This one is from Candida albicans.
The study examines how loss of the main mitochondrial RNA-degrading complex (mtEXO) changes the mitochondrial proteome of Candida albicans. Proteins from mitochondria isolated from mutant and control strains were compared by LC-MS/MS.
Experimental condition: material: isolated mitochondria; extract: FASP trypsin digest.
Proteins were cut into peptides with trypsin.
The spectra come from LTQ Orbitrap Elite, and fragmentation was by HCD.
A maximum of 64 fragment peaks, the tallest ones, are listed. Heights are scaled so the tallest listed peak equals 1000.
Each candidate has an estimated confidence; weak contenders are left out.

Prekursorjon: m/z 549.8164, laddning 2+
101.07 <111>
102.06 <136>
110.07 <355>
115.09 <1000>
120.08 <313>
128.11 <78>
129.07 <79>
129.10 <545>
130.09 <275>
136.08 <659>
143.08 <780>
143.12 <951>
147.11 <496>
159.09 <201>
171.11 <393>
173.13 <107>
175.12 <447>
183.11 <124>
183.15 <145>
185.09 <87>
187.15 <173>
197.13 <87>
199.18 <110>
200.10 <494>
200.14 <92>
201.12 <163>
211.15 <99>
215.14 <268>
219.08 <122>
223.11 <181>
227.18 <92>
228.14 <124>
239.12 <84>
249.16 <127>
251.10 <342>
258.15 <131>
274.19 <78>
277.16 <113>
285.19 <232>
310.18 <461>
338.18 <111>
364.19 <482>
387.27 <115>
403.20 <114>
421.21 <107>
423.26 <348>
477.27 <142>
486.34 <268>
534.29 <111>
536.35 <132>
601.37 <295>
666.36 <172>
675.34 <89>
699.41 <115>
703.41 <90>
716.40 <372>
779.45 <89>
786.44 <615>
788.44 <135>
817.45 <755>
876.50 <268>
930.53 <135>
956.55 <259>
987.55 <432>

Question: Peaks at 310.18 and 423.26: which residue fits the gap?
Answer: Here the gap is 113.08, a match for leucine or isoleucine (L/I) with its residue mass of 113.08.

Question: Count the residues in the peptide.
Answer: It contains 10 residues.

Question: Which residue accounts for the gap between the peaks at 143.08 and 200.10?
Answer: The observed gap, 57.02, agrees with the residue mass of glycine (G), 57.02.

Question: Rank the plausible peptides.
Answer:
1. AAGISYILYK: 0.99

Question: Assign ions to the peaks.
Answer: [(115.09, "a2"), (129.10, "y1-H2O"), (130.09, "y1-NH3"), (136.08, "Imm-Y"), (143.08, "b2"), (147.11, "y1"), (200.10, "b3"), (258.15, "internal-GIS"), (310.18, "y2"), (364.19, "internal-ISY"), (421.21, "internal-GISY"), (423.26, "y3"), (477.27, "internal-ISYI"), (536.35, "y4"), (699.41, "y5"), (786.44, "y6"), (956.55, "y8")]

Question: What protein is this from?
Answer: Reticulon-like protein (CAALFM_C404800WA, A0A1D8PM53), residues 166 to 175.